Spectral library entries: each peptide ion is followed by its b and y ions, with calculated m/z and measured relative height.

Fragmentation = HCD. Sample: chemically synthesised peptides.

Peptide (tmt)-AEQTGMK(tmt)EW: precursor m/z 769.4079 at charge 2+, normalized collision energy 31
205.0972 ... 3% [y1]
301.2073 ... 32% [b1]
430.2499 ... 41% [b2]
558.3085 ... 29% [b3]
602.8417 ... 39% [b7++]
659.3562 ... 22% [b4]
667.3629 ... 100% [b8++]
691.3976 ... 21% [y3]
716.3776 ... 19% [b5]
822.4381 ... 11% [y4]
847.4181 ... 24% [b6]
879.4596 ... 39% [y5]
980.5073 ... 38% [y6]
1108.5658 ... 34% [y7]
1237.6084 ... 37% [y8]

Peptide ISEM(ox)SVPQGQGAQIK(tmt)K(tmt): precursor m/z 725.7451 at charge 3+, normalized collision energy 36
201.1234 ... 2% [b2]
330.1660 ... 2% [b3]
376.2757 ... 10% [y1]
477.2014 ... 2% [b4]
487.8418 ... 1% [y4++]
523.3604 ... 2% [y5++]
551.8711 ... 6% [y6++]
615.9003 ... 3% [y7++]
644.4111 ... 14% [y8++]
708.4404 ... 8% [y9++]
733.5336 ... 5% [y2]
756.9667 ... 100% [y10++]
806.5010 ... 4% [y11++]
846.6177 ... 2% [y3]
850.0170 ... 3% [y12++]
974.6763 ... 2% [y4]
1102.7349 ... 4% [y6]
1287.8149 ... 4% [y8]

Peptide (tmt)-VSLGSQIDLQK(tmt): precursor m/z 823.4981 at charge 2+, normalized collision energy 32
329.2386 ... 100% [b1]
376.2757 ... 93% [y1]
416.2707 ... 91% [b2]
504.3343 ... 48% [y2]
529.3547 ... 34% [b3]
586.3762 ... 29% [b4]
617.4184 ... 92% [y3]
673.4082 ... 24% [b5]
732.4453 ... 37% [y4]
801.4668 ... 40% [b6]

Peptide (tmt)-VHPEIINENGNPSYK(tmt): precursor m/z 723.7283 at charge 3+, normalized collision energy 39
233.6524 ... 3% [b2++]
282.1788 ... 3% [b3++]
329.2386 ... 27% [b1]
346.7001 ... 100% [b4++]
362.2156 ... 10% [y4++]
376.2757 ... 33% [y1]
403.2421 ... 43% [b5++]
459.7841 ... 8% [b6++]
466.2975 ... 83% [b2]
516.8056 ... 6% [b7++]
539.3391 ... 33% [y2]
563.3503 ... 1% [b3]
581.3269 ... 5% [b8++]
626.3711 ... 32% [y3]
666.8591 ... 2% [b10++]
692.3929 ... 29% [b4]
723.4238 ... 71% [y4]
723.8806 ... 14% [b11++]
805.4769 ... 18% [b5]
837.4668 ... 4% [y5]
894.4882 ... 5% [y6]
918.5610 ... 8% [b6]
1008.5312 ... 2% [y7]
1032.6040 ... 4% [b7]
1137.5737 ... 1% [y8]
1161.6465 ... 2% [b8]
1332.7109 ... 1% [b10]

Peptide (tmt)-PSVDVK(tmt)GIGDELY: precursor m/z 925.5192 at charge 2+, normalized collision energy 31
414.2550 ... 8% [b2]
513.3234 ... 9% [b3]
542.8420 ... 18% [b6++]
571.3527 ... 12% [b7++]
627.8947 ... 30% [b8++]
628.3503 ... 51% [b4]
656.4055 ... 9% [b9++]
713.9189 ... 100% [b10++]
727.4188 ... 7% [b5]
778.4402 ... 60% [b11++]
834.9822 ... 48% [b12++]
1123.6196 ... 3% [y8]
1222.6881 ... 16% [y9]
1337.7150 ... 4% [y10]